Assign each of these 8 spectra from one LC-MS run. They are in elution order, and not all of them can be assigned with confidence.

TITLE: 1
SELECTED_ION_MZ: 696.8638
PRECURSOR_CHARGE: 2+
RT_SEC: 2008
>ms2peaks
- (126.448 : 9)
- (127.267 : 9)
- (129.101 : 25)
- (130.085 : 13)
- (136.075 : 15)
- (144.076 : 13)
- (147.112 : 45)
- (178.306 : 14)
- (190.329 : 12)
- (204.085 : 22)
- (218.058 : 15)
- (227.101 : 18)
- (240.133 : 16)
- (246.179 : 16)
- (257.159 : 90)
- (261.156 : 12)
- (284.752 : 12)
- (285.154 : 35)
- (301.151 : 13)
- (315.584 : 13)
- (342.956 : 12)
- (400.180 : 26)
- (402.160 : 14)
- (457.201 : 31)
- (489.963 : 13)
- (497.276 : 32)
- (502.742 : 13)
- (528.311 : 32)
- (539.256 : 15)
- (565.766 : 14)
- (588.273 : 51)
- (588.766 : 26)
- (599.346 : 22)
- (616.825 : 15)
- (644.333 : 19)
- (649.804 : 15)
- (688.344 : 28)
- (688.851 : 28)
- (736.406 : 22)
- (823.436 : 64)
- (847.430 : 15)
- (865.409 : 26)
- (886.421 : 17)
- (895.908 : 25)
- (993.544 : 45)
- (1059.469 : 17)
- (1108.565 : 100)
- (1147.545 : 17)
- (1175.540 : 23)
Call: (+57.02)-NLDGISHAPNAVK (70%); or anything else (30%)
Precursor neutral mass: 1391.713 Da
Peak labels:
y11	1108.565
a2	257.159
y8	823.436
y10	993.544
y1	147.112
b2	285.154
y10++	497.276
y5	528.311
b4	457.201
precursor-NH3++ isotope	688.851
precursor-NH3++	688.344
b3	400.180
b8	865.409
y1-H2O	129.101
y6	599.346
y7	736.406
b11	1147.545
b10-NH3	1059.469
y2	246.179
b11-NH3++	565.766
a1	144.076
y1-NH3	130.085

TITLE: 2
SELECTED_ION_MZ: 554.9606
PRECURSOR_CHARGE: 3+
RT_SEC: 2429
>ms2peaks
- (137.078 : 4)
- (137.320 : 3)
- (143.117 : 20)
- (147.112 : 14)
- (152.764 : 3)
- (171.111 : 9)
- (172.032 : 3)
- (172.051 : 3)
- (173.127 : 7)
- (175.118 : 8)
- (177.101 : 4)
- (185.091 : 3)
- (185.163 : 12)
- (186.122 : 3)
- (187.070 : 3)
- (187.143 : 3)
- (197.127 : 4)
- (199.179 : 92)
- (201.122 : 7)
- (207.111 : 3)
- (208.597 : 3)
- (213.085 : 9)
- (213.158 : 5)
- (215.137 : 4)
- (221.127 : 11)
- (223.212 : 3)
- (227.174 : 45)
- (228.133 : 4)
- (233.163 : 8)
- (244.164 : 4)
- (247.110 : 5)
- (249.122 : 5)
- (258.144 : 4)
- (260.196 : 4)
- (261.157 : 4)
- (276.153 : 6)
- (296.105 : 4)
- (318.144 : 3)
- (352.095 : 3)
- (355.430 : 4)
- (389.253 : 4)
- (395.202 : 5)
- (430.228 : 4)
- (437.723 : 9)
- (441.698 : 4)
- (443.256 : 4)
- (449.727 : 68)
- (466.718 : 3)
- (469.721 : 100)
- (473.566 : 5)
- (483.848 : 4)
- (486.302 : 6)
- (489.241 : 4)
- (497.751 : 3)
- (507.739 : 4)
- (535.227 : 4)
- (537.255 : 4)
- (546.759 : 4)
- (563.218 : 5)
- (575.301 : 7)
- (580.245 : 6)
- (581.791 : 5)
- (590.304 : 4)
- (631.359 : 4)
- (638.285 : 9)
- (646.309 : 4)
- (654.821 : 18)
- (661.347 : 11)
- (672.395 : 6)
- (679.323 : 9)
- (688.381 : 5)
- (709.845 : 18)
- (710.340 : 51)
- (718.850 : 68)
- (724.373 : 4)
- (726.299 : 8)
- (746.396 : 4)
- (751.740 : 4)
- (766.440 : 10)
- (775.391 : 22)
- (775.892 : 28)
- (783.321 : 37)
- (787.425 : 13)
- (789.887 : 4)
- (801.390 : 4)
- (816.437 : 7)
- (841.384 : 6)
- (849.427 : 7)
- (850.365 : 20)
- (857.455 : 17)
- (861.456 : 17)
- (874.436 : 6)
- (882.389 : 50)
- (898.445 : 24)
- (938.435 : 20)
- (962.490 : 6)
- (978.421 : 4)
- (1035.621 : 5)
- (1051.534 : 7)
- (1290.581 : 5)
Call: LIQEQH(+57.02)PEEELIK (75%); or anything else (25%)
Precursor neutral mass: 1661.860 Da
Peak labels:
a2	199.179
y11++	718.850
y11-NH3++	710.340
b2	227.174
y12++ isotope	775.892
y12++	775.391
y10++	654.821
y11-H2O++	709.845
y7	857.455
y1	147.112
y8	1051.534
internal QEQH(+57.02)	580.245
b10	1290.581
y9-NH3++	581.791
y10-NH3++	646.309
y2	260.196
y5	631.359
y9++	590.304
y3++	187.143

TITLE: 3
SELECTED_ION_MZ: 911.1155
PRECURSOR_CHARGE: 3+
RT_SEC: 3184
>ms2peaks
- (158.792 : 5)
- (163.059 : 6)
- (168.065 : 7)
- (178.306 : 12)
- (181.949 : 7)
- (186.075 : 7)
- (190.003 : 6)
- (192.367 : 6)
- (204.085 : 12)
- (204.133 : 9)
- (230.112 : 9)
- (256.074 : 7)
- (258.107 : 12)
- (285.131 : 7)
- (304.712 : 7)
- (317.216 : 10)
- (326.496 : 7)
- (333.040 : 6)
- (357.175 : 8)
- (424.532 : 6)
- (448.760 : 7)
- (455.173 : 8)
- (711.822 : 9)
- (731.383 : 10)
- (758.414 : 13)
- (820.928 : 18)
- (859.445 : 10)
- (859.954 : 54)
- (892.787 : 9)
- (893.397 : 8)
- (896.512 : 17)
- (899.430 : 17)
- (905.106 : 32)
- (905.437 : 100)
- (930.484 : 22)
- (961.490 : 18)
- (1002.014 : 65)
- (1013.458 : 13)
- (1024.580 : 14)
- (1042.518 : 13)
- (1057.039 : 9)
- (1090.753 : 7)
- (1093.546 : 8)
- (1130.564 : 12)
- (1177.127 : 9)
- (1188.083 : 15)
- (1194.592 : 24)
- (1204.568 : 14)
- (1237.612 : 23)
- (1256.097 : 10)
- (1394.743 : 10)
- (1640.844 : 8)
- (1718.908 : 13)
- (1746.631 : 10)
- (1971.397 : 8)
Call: QEVDEQPQHPLHVTYAGAAVDELGK (99%)
Calculated mass: 2730.3249 Da | Source protein: Phosphatidylethanolamine-binding protein 1 (PEBP1, P30086) | Precursor neutral mass: 2730.325 Da
Peak labels:
precursor-NH3+++	905.437
y19++	1002.014
precursor-H2O+++	905.106
y12	1194.592
y23++	1237.612
y10	930.484
y16++	820.928
y22++	1188.083
b2	258.107
y21++	1130.564
y9	859.445
y3	317.216
y7	731.383
y20-H2O++	1057.039
y2	204.133
a2	230.112
y11	1093.546
b4-NH3	455.173
b3	357.175
y16	1640.844

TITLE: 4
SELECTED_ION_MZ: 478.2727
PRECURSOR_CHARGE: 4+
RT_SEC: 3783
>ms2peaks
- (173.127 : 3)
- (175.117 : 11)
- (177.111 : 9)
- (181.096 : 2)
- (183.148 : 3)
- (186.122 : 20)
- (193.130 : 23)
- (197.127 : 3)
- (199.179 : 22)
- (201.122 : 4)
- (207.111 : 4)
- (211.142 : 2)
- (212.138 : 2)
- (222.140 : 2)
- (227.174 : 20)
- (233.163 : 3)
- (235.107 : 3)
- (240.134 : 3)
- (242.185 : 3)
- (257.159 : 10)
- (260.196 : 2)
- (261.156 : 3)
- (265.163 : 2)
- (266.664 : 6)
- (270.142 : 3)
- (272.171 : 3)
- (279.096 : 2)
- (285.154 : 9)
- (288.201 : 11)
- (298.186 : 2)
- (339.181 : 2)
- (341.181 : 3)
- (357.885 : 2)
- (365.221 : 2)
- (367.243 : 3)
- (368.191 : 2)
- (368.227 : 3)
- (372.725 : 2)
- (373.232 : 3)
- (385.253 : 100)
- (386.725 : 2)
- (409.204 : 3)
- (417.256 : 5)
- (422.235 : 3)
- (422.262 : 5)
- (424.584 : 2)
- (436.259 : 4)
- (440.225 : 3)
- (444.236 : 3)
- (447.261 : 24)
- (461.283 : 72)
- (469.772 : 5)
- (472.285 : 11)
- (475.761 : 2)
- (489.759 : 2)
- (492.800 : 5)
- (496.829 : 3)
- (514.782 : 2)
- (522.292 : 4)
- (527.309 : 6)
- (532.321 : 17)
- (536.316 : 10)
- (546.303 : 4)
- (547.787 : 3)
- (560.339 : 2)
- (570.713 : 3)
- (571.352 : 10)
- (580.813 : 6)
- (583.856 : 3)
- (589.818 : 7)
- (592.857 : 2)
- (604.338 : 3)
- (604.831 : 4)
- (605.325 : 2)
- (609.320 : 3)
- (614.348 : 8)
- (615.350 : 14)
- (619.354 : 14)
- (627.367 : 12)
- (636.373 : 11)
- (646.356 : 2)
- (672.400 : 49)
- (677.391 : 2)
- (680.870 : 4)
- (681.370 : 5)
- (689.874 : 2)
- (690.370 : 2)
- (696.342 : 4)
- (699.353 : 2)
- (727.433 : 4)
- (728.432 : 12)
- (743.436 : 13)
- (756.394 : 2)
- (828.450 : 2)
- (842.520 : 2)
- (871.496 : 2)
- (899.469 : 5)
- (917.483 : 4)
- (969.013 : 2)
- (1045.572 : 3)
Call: IIKP(+15.99)C(+57.02)NHVLSLSFPIR (55%); or IIKPC(+57.02)NH(+15.99)VLSLSFPIR (15%); or anything else (30%)
The peaks do not settle the modification site.
Precursor neutral mass: 1909.062 Da
Peak labels for the leading candidate:
y3	385.253
y3++	193.130
a2	199.179
b2	227.174
y4	532.321
y5	619.354
y1	175.117
y2	288.201
b10++	589.818
y4++	266.664
b10-H2O++	580.813
b12-H2O++ isotope	681.370
b12-H2O++	680.870
b9++	546.303
y3-H2O	367.243
y3-NH3	368.227
b7++	440.225
b8++	489.759
b12++ isotope	690.370
b11++	646.356
b12++	689.874

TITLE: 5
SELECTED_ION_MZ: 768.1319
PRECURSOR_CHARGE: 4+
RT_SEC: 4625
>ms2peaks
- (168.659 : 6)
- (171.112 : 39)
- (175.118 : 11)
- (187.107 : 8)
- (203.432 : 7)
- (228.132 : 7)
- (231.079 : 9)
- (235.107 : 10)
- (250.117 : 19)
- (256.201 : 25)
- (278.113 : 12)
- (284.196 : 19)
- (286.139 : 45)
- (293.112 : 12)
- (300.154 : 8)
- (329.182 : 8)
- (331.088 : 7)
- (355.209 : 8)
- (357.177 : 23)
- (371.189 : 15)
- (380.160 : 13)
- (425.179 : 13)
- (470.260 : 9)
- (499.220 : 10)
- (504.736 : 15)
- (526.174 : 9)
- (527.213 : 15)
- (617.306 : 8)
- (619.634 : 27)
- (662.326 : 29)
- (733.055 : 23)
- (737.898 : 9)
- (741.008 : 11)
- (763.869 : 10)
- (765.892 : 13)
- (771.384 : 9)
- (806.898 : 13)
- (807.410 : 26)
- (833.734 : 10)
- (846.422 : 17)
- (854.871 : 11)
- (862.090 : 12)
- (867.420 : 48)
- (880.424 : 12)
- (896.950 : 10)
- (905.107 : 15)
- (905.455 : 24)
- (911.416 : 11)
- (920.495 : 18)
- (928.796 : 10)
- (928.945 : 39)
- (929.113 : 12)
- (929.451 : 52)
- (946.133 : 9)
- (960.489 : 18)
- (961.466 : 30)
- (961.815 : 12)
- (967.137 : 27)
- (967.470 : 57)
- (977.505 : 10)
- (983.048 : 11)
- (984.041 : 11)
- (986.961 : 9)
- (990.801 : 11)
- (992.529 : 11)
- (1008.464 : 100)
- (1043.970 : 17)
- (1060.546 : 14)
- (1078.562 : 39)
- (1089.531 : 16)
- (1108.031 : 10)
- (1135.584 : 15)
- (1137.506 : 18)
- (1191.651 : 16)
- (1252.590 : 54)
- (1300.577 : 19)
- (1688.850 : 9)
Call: VADALTNAVAH(+57.02)VDDM(+15.99)PNALSALSDLHAHK (30%); or VADALTNAVAHVDD(+57.02)M(+15.99)PNALSALSDLHAHK (20%); or VADALTNAVAHVD(+57.02)DM(+15.99)PNALSALSDLHAHK (10%); or anything else (40%)
The peaks do not settle the modification site.
Precursor neutral mass: 3068.498 Da
Peak labels for the leading candidate:
y27+++ isotope	967.470
b27+++	929.451
y24+++	867.420
b3	286.139
b2	171.112
y10	1078.562
y27+++	967.137
y7	807.410
b4	357.177
y8	920.495
y11	1191.651
internal ADAL	371.189
y25+++	905.107
y10-H2O	1060.546
y20++	1108.031
precursor-NH3++++	763.869
y23+++	833.734
y26+++	928.796
b5	470.260
a4	329.182
internal DAL	300.154
y3	355.209

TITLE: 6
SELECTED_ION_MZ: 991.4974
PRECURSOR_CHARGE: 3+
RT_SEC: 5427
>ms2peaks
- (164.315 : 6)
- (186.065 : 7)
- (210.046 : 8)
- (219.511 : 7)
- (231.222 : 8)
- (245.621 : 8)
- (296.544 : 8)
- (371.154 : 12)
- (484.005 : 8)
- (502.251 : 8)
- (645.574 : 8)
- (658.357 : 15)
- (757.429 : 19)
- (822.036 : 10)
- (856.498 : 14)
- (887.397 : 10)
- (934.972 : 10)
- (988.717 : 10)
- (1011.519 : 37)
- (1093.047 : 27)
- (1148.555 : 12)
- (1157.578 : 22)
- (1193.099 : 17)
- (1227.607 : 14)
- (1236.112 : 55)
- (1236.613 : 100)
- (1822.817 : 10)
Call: VSDSISAQYPVVDH(+57.02)EFDAVVVGAGGAGLR (20%); or VSDSISAQYPVVDHEFD(+57.02)AVVVGAGGAGLR (5%); or VSDSISAQYPVVDHE(+57.02)FDAVVVGAGGAGLR (5%); or VSDSISAQYPVVD(+57.02)HEFDAVVVGAGGAGLR (5%); or anything else (65%)
The peaks do not settle the modification site.
Precursor neutral mass: 2971.470 Da
Peak labels for the leading candidate:
y24++ isotope	1236.613
y24++	1236.112
y20++	1011.519
y21++	1093.047
y9	757.429
y8	658.357
y10	856.498
y24-NH3++	1227.607
y22-NH3++	1148.555
b4-H2O	371.154
b5	502.251

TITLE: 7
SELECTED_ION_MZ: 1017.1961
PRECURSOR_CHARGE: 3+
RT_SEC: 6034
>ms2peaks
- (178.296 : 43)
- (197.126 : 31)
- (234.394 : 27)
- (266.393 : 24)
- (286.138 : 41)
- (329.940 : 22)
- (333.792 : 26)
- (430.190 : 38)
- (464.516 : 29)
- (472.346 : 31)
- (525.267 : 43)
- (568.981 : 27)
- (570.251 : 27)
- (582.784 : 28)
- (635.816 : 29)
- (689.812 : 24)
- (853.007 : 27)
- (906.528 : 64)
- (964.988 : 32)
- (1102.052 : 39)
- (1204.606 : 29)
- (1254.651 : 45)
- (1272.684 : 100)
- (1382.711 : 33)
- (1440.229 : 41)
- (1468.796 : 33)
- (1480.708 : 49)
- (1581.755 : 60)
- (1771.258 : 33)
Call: (+57.02)-IDGSLVIRPYTPVTSDEDQGYVDLVIK (30%); or anything else (70%)
Precursor neutral mass: 3048.566 Da
Peak labels:
b11	1272.684
y8	906.528
y14	1581.755
y13	1480.708
b5-H2O	525.267
b2	286.138
y26++	1440.229
b4	430.190
y25++	1382.711
b13	1468.796
internal PV	197.126
y4	472.346
y21++	1204.606

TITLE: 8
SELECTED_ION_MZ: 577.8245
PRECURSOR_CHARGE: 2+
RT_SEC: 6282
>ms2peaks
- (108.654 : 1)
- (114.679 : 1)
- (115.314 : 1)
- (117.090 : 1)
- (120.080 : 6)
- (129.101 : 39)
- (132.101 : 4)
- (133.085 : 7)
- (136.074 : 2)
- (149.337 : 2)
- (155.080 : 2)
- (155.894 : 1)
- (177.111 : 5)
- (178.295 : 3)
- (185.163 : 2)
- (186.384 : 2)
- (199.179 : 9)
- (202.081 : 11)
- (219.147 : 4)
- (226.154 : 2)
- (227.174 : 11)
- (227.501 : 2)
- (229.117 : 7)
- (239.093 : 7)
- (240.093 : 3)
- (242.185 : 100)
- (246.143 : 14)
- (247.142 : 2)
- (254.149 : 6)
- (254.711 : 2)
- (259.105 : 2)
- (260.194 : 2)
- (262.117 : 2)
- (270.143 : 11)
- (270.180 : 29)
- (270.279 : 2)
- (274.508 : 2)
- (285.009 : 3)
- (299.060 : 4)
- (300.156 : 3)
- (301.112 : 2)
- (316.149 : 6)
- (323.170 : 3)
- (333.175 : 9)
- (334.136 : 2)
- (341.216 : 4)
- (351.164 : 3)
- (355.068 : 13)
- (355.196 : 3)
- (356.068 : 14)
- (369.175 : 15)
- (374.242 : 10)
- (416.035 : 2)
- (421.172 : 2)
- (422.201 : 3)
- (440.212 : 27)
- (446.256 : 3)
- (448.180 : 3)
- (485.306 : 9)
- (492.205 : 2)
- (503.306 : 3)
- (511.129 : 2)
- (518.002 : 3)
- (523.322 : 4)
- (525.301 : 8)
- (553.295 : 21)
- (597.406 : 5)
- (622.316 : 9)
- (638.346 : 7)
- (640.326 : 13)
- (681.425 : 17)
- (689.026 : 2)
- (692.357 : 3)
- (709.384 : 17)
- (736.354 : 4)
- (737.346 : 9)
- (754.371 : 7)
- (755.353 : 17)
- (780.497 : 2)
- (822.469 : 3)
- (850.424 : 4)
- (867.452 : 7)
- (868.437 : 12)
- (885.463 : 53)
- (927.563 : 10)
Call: (+57.02)-VLPGVDALSNI (65%); or anything else (35%)
Precursor neutral mass: 1153.634 Da
Peak labels:
a2	242.185
y9	885.463
a1	129.101
b2	270.180
internal PGVDA	440.212
internal PGVDAL	553.295
b7	709.384
internal PGVD	369.175
y2	246.143
y9-NH3	868.437
internal SN	202.081
y3	333.175
y2-NH3	229.117
y9-H2O	867.452
b6	638.346
y3-NH3	316.149
internal PGV	254.149
y1	132.101
b5	523.322
b8	822.469
y4	446.256
internal DAL	300.156
internal PG	155.080

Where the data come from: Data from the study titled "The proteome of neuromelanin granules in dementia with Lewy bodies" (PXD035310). The sample analysed here came from Homo sapiens. Enzyme used for proteolysis: trypsin. MS/MS on Orbitrap Fusion Lumos, fragmentation by HCD.